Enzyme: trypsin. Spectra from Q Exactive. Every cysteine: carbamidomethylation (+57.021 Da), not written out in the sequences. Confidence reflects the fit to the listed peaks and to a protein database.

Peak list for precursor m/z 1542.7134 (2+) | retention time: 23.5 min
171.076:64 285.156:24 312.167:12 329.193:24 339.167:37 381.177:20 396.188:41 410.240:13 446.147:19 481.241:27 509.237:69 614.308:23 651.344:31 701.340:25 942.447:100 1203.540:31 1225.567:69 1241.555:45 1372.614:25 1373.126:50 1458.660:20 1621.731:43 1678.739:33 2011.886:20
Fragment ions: y(3) +GPR (329.193) | y(6) +GPM (614.308) | y(7) +S (701.340) | y(10) +PGS (942.447) | y(13) +PGE (1225.567) | y(17) (1621.731) | y(18) +G (1678.739) | y(25)++ (1203.540) | y(29)++ (1372.614) | y(3)-NH3 (312.167) | int P[+15.9949]G (171.076) | int PPGS (339.167) | int PGEP (381.177) | int P[+15.9949]GPQ (396.188) | int P[+15.9949]GPPGS (509.237) | y(29)++ isotope (1373.126)
Putative peptide: GIP[+15.9949]GPPGSP[+15.9949]GPQGFQGP[+15.9949]PGEPGEPGSSGPMGPR (prob. 25%)
Precursor neutral mass: 3083.412 Da